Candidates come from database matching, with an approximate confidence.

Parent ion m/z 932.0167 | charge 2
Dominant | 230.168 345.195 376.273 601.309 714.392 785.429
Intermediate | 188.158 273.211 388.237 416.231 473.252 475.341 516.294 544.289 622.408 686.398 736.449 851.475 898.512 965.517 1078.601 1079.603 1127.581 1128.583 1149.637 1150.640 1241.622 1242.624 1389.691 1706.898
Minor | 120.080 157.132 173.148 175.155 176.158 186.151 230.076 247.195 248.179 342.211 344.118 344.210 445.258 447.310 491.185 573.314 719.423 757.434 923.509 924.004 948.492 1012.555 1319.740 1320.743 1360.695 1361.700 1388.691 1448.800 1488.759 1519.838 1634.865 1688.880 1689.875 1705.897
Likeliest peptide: [TMT6plex]-DAGAGIALNDNFVK[TMT6plex]
Reliability: 99%
Modified residues: a TMT 6/10/11-plex tag on the N-terminus and a TMT 6/10/11-plex tag on K14; Cleavages seen: 13 of 13; Neutral mass: 1862.019 Da; Peptide ends: one end was not made by the enzyme
Ion assignments: 376.273 y1+, 475.341 y2+, 622.408 y3+, 736.449 y4+, 851.475 y5+, 965.517 y6+, 1078.601 y7+, 1149.637 y8+, 1319.740 y10+, 345.195 b1+, 416.231 b2+, 473.252 b3+, 544.289 b4+, 601.309 b5+, 714.392 b6+, 785.429 b7+, 898.512 b8+, 1012.555 b9+, 1127.581 b10+, 1241.622 b11+, 1388.691 b12+, 719.423 y4-NH3+, 948.492 y6-NH3+, 388.237 a2+, 445.258 a3+, 516.294 a4+, 573.314 a5+, 686.398 a6+, 757.434 a7+, 1360.695 a12+, 923.509 precursor-NH3++, 230.076 internal ND, 344.118 internal NDN, 491.185 internal NDNF, 120.080 F immonium, 230.168 tag ion, 924.004 precursor-NH3++ M+1, 1079.603 y7+ M+1, 1128.583 b10+ M+1, 1150.640 y8+ M+1, 1242.624 b11+ M+1

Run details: Peptides were produced with trypsin as the protease. Peptide fragmentation: HCD.